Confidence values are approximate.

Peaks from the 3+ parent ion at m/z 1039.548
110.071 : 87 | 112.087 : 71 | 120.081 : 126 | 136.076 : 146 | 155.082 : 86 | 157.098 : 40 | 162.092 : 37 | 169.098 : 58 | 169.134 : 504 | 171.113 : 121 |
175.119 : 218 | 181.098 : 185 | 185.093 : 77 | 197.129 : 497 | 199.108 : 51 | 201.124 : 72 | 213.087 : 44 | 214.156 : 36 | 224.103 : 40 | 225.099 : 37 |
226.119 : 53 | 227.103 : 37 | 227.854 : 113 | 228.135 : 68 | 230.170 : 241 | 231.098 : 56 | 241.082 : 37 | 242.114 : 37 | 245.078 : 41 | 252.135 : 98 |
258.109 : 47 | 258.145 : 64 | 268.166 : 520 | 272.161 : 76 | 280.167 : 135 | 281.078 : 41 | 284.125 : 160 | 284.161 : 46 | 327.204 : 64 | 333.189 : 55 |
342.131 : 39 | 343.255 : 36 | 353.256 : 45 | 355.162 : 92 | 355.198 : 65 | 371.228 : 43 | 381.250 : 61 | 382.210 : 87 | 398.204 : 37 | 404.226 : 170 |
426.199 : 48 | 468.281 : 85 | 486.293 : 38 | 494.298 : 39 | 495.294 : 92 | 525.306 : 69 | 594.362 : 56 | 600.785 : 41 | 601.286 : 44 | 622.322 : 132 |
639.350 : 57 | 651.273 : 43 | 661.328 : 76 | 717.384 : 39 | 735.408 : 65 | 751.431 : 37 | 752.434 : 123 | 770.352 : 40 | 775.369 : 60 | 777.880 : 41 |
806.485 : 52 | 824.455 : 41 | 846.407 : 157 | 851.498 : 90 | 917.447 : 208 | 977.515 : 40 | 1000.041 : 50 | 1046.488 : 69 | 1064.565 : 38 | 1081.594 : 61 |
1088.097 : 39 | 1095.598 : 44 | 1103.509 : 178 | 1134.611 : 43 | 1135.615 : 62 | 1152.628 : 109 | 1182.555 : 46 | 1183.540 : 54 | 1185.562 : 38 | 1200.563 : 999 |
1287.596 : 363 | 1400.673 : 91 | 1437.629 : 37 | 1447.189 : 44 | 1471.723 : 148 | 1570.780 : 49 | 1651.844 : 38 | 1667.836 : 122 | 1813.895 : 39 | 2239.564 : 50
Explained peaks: {"y12": 1200.56, "int(PVA)": 268.17, "int(PV-CO)": 169.13, "int(PV)": 197.13, "y13": 1287.60, "y1": 175.12, "y9": 917.45, "int(PT-H2O)": 181.10, "y11": 1103.51, "y4": 404.23, "int(PGE)": 284.13, "y8": 846.41, "y15": 1471.72, "b7-NH3": 622.32, "b8": 752.43, "y17": 1667.84, "b2": 171.11, "b12": 1152.63, "int(PGEA)": 355.16, "int(PVANL)": 495.29, "y14": 1400.67, "b9": 851.50, "int(PVAN)": 382.21, "int(PG)": 155.08, "int(PVALS)": 468.28, "int(SP)": 185.09, "int(ALS)": 272.16, "y6": 661.33, "int(VT)": 201.12, "imm. R-NH3": 112.09, "b6": 525.31, "y10": 1046.49, "int(NL)": 228.14, "b4": 355.20, "b8-NH3": 735.41, "b3": 258.15, "a4": 327.20, "int(PVAL)": 381.25, "b11": 1081.59, "y7": 775.37, "int(AP)": 169.10, "b7": 639.35, "int(TE)": 231.10, "int(PVANLV)": 594.36, "y3": 333.19, "y12-NH3": 1183.54, "int(PT)": 199.11, "y16": 1570.78, "int(PGEAA)": 426.20, "int(QE)": 258.11, "y12-H2O": 1182.56, "int(SPV)": 284.16, "y12++ isotope": 601.29, "int(TE-H2O)": 213.09, "b12-H2O": 1134.61, "int(VALS)": 371.23, "y12++": 600.79, "int(GSP-H2O)": 224.10, "int(SP-CO)": 157.10, "int(PTVPV)": 494.30, "b11-NH3": 1064.57, "int(GSP)": 242.11}
Assignment: LGSPVANLVTEAPTVPVALSPGEAANQEASAR
Match probability: 99%
Close rivals: none close
PTMs: none; Molecular formula: C134H222N38O47; Intensity explained: 77%; Residues the ladder does not order: L1-G2, V5-A6, T10-E11, P13-V15, Q27-E28, S30-A31

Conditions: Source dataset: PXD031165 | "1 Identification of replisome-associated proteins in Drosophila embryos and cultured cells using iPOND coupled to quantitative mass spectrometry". The sample was obtained from Drosophila melanogaster. Conditions of this sample: extract: iPOND streptavidin pull-down of EdU-labelled nascent chromatin; multiplexed conditions: EdU pulse and thymidine chase replicates. Protease used: trypsin. For these spectra the fragmentation method was HCD.